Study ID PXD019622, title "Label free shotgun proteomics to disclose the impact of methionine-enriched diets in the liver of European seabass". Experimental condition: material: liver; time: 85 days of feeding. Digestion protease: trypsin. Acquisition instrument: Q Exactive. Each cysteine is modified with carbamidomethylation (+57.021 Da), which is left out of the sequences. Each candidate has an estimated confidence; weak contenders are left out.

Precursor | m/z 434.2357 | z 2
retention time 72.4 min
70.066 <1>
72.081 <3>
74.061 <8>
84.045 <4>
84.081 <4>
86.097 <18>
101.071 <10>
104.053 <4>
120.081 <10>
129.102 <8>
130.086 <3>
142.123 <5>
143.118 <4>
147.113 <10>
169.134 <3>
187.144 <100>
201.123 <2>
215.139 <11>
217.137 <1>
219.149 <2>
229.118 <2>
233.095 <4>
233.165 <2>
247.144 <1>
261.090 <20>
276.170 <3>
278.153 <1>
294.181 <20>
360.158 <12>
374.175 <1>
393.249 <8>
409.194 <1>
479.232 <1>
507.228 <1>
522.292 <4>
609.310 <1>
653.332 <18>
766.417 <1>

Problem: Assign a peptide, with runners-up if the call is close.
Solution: TIMEVFK
Match probability: 0.99

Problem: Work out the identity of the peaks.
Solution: 72.081 Imm-V | 74.061 a1 | 84.045 Imm-E-18 | 84.081 Imm-K-17 | 86.097 Imm-L/I | 104.053 Imm-M | 120.081 Imm-F | 129.102 y1-18 | 130.086 y1-17 | 147.113 y1 | 187.144 a2 | 201.123 internal EV-28 | 215.139 b2 | 219.149 internal VF-28 | 229.118 internal EV | 233.095 internal ME-28 | 247.144 internal VF | 261.090 internal ME | 276.170 y2-18 | 294.181 y2 | 360.158 internal MEV | 374.175 internal IME | 393.249 y3 | 507.228 internal MEVF | 522.292 y4 | 653.332 y5 | 766.417 y6

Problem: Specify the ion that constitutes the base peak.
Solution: m/z 187.144 is assigned as a2, that is, the first 2 residues (TI), charge 1+, minus CO.

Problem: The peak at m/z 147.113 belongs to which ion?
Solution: The identity of the m/z 147.113 peak is y1: the last residue (K), charge 1+.

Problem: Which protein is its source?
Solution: Glutathione S-transferase (gsta.1, A0A8C4DC55), residues 211 to 217.